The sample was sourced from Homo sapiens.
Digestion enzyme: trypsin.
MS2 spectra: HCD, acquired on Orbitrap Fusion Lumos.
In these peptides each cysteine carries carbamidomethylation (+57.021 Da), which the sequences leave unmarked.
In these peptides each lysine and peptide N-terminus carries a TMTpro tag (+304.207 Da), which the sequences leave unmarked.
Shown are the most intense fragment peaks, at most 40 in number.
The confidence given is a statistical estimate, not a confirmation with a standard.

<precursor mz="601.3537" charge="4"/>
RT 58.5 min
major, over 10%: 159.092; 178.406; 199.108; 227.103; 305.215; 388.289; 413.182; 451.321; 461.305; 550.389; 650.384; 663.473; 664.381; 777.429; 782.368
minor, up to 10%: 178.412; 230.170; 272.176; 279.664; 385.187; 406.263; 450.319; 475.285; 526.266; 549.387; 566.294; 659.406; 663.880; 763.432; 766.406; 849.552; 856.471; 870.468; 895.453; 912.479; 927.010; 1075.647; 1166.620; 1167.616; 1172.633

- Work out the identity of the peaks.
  {"159.092": "Imm-W", "199.108": "internal PE-CO", "227.103": "internal PE", "305.215": "whole tag", "406.263": "b1+", "413.182": "internal PEW", "451.321": "y1+", "526.266": "internal PEWL", "550.389": "y2+", "566.294": "b2+", "659.406": "internal KPE", "663.473": "y3+", "664.381": "b6++", "777.429": "b8++", "782.368": "b4+", "849.552": "y4+", "870.468": "b9++", "895.453": "b5+", "927.010": "b10++", "1075.647": "y6+"}

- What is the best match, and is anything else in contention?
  {"TCTDIKPEWLVK": "very strong, 99%"}

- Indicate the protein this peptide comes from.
  ATP-dependent RNA helicase DHX15 (DHX15, O43143), residues 749 to 760.